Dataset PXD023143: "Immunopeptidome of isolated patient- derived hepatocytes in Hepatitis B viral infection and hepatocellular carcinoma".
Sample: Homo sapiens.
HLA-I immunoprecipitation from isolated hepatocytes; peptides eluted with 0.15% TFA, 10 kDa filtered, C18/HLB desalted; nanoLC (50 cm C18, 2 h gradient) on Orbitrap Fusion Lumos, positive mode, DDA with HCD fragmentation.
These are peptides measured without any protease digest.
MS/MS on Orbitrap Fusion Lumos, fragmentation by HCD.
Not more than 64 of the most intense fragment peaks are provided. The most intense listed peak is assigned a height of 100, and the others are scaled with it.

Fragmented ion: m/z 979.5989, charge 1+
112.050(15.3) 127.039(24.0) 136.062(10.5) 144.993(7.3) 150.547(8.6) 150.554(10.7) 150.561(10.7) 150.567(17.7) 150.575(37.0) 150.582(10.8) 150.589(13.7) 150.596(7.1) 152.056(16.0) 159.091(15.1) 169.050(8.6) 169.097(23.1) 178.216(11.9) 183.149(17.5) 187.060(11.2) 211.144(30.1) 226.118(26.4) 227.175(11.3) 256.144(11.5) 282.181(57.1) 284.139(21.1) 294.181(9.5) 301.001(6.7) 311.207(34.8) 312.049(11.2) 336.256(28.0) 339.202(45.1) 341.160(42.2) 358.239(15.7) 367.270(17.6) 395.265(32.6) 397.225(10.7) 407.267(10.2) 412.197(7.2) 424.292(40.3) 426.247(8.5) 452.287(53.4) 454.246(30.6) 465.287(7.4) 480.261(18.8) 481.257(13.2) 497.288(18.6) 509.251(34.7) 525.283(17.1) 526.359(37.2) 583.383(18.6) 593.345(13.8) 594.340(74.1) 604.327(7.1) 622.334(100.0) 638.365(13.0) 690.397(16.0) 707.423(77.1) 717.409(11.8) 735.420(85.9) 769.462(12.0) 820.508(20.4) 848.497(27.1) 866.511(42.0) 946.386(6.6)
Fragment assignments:
ion	m/z
immonium W	159.091
a2	183.149
b2	211.144
internal GPA	226.118
y2-H2O	227.175
internal PAL	282.181
internal GPAL	339.202
internal PWG	341.160
internal PALL	395.265
b3	397.225
internal WGPA	412.197
a4	426.247
b4	454.246
internal PWGPA	509.251
y5	526.359
y6	583.383
a6	594.340
b6-H2O	604.327
b6	622.334
a7	707.423
b7-H2O	717.409
b7	735.420
y7	769.462
a8	820.508
b8	848.497
y8	866.511
Best candidate: LPWGPALLI
Probability correct: 99%
Not ruled out: none
Modifications: none | Theoretical neutral mass: 978.5902 Da | Backbone bonds with an ion: 7 of 8 | Species: Homo sapiens | Measured neutral mass: 978.592 Da | Stretches of unproven order: P5-A6